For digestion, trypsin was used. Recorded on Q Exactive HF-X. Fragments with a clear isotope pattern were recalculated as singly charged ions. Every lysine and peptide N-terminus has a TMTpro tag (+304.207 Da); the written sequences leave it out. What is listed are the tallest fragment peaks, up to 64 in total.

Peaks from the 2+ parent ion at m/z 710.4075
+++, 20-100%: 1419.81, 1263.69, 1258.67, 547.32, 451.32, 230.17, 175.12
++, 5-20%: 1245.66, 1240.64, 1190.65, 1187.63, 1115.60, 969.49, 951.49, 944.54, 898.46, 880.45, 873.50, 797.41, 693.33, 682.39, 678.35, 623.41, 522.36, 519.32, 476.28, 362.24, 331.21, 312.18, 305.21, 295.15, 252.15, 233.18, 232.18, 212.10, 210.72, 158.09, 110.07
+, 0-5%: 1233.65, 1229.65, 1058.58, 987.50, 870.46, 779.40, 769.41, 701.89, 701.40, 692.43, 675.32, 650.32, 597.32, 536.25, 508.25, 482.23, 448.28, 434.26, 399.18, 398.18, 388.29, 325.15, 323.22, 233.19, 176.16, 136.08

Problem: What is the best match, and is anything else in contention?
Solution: GNAYSTAK
How sure: 0.99

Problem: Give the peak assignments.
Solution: 136.08 imm(Y), 305.21 tag ion, 362.24 b1, 448.28 a2, 451.32 y1, 476.28 b2, 519.32 a3, 522.36 y2, 547.32 b3, 623.41 y3, 692.43 y4-H2O, 701.40 p-H2O++, 701.89 p-NH3++, 769.41 a5, 779.40 b5-H2O, 797.41 b5, 870.46 a6, 873.50 y5, 880.45 b6-H2O, 898.46 b6, 944.54 y6, 951.49 b7-H2O, 969.49 b7, 1058.58 y7, 1419.81 p

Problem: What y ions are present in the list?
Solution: y1, y2, y3, y5, y6 and y7.

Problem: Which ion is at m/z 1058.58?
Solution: That's y7 at m/z 1058.58, in other words the last 7 residues (NAYSTAK), charge 1+.